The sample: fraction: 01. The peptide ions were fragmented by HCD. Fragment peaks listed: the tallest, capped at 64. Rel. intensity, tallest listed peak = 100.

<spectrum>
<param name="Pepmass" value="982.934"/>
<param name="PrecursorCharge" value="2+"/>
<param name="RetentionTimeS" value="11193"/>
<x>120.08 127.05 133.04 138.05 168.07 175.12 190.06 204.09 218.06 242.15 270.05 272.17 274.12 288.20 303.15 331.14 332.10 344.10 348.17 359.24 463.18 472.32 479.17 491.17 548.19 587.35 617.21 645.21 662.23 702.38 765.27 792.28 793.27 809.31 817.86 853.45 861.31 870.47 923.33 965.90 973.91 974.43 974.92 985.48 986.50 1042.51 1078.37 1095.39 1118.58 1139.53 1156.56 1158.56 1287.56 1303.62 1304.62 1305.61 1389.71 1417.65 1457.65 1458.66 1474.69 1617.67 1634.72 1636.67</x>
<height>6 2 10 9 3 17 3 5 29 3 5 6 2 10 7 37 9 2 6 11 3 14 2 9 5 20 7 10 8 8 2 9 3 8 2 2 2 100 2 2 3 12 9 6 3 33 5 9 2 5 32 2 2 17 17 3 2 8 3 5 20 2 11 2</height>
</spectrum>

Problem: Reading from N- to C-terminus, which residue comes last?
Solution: The residue is arginine (R).

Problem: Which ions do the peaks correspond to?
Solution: 120.08: imm. F, 133.04: a1, 175.12: y1, 190.06: a2, 218.06: b2, 274.12: internal-LC[Carbamidomethyl], 288.20: y2, 303.15: a3, 331.14: b3, 332.10: internal-C[Carbamidomethyl]GN, 359.24: y3, 463.18: a4, 472.32: y4, 479.17: internal-C[Carbamidomethyl]GNF, 491.17: b4, 548.19: b5, 587.35: y5, 645.21: b6-NH3, 662.23: b6, 702.38: y6, 792.28: b7-NH3, 809.31: b7, 817.86: y15²⁺, 870.47: y8, 973.91: parent-H2O²⁺, 985.48: y9, 1042.51: y10, 1078.37: b10-NH3, 1095.39: b10, 1139.53: y11-NH3, 1156.56: y11, 1303.62: y12, 1304.62: y12 13C, 1417.65: y13, 1457.65: y14-NH3, 1474.69: y14, 1634.72: y15

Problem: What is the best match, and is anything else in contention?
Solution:
- C[Carbamidomethyl]GLC[Carbamidomethyl]GNFNGDPADDLALR (confident, 99%)

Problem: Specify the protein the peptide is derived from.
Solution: IgGFc-binding protein (FCGBP, Q9Y6R7), residues 1000 to 1017.

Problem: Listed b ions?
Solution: b2, b3, b4, b5, b6, b7 and b10.